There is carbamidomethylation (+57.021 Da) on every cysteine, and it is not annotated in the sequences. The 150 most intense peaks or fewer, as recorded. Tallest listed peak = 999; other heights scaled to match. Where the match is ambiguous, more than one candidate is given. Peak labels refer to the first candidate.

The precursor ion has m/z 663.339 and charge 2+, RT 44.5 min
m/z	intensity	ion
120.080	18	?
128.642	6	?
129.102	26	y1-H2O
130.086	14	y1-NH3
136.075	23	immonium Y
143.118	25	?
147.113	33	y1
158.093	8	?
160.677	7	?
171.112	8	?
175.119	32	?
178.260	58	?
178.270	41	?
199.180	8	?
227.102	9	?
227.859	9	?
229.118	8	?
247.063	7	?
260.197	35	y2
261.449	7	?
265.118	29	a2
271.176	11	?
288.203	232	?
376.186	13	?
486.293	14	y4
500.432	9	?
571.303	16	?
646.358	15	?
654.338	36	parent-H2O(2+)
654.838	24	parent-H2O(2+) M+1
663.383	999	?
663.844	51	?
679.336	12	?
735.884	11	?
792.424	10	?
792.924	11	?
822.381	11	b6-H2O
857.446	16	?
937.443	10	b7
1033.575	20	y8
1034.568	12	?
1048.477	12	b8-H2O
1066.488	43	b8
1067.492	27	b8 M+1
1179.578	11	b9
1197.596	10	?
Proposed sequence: EYYDRLPELK
How sure: confident
Modifications: none | Share of listed intensity explained: 18% | Bonds covered: 5 of 9 | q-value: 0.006 | Observed mass: 1324.663 Da | Order not fixed by the main ion series: E1-Y2, Y3-L6

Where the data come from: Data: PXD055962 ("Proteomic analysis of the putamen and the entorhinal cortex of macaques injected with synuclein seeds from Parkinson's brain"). The sample: organism: Papio (baboon). The sample was digested using trypsin. Fragmentation: HCD; instrument: Orbitrap Fusion Lumos.